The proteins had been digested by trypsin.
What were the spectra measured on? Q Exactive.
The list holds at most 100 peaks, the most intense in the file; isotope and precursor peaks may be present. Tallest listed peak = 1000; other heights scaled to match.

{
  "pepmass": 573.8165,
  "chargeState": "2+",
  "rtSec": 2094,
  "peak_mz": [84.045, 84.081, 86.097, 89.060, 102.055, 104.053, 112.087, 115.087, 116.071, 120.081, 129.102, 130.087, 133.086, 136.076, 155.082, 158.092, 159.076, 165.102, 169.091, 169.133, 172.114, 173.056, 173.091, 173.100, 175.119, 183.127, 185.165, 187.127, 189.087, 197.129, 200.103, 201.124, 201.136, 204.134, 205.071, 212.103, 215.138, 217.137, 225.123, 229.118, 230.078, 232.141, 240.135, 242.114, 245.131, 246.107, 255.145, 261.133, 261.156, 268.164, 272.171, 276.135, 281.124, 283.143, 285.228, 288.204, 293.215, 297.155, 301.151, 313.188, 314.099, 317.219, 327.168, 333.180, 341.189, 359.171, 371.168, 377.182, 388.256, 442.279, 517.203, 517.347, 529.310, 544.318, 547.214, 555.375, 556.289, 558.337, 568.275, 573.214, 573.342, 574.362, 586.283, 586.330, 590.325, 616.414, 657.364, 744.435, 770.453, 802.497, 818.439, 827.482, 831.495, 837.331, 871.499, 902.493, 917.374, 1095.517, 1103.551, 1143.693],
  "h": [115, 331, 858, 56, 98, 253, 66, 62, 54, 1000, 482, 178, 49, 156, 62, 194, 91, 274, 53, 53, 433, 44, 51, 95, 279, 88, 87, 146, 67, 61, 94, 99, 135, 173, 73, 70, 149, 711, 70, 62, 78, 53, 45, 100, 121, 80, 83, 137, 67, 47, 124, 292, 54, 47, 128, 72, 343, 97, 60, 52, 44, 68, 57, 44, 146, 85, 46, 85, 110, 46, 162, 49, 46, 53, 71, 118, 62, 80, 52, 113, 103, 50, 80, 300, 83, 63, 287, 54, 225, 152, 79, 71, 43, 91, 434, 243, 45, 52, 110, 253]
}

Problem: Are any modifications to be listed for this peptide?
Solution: Modifications to report: none.

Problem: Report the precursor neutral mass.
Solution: Neutral mass: 1145.618 Da; formula: (m/z − 1.00728) × 2.

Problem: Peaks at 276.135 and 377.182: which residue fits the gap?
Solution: The observed gap, 101.047, agrees with the residue mass of threonine (T), 101.048.

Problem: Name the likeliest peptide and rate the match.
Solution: FQTLAGSGIPR
Certainty: almost certain, 99%

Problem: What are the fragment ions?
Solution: 120.081 -> imm(F), 86.097 -> imm(L/I), 871.499 -> y9+, 586.330 -> y6+, 276.135 -> b2+, 657.364 -> y7+, 175.119 -> y1+, 770.453 -> y8+, 158.092 -> y1-NH3+, 272.171 -> y2+, 84.045 -> imm(Q-NH3), 359.171 -> b3-H2O+, 377.182 -> b3+, 255.145 -> y2-NH3+, 112.087 -> imm(R-NH3), 268.164 -> internal-GIP, 529.310 -> y5+, 442.279 -> y4+

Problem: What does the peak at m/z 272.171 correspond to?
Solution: m/z: 272.171 | Ion: y2+ | Description: the last 2 residues (PR), charge 1+